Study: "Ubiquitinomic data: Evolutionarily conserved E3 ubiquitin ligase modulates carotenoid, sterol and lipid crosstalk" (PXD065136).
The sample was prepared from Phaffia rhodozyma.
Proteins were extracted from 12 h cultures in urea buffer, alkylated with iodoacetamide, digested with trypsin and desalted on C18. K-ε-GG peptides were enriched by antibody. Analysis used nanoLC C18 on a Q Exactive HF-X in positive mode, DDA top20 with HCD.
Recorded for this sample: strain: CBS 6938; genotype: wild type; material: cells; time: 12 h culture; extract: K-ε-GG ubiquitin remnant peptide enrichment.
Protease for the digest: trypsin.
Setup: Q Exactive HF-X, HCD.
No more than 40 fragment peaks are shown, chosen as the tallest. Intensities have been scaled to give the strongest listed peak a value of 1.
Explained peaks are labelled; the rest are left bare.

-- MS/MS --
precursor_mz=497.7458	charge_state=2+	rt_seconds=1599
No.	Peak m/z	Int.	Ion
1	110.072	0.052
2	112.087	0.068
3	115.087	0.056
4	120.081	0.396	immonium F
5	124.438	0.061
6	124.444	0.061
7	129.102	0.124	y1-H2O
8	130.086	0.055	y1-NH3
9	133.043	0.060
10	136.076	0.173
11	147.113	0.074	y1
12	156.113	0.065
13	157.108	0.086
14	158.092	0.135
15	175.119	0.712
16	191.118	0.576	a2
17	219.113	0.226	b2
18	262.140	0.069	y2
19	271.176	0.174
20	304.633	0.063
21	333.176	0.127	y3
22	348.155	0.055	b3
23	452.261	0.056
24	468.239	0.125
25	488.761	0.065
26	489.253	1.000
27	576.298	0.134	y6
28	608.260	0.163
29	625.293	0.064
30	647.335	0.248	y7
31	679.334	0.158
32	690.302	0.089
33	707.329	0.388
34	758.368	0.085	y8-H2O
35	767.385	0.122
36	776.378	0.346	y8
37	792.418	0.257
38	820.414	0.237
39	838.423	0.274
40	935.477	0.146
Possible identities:
1. AFEASGVADK 99%
PTMs: none
Formula: C43H67N11O16
Theoretical neutral mass: 993.4767 Da
Share of listed intensity explained: 34%
Bond coverage: 6 of 9
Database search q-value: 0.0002
Source protein: Ribosomal protein (A0A0F7SLH7)
Organism: Phaffia rhodozyma
Stretches of unproven order: A1-F2, S5-V7
Probably mixed in: RAC(cam)YGVLR (2+), giving y1 175.119, b5 608.260, b6 707.329, y6 767.385, b7 820.414, y7 838.423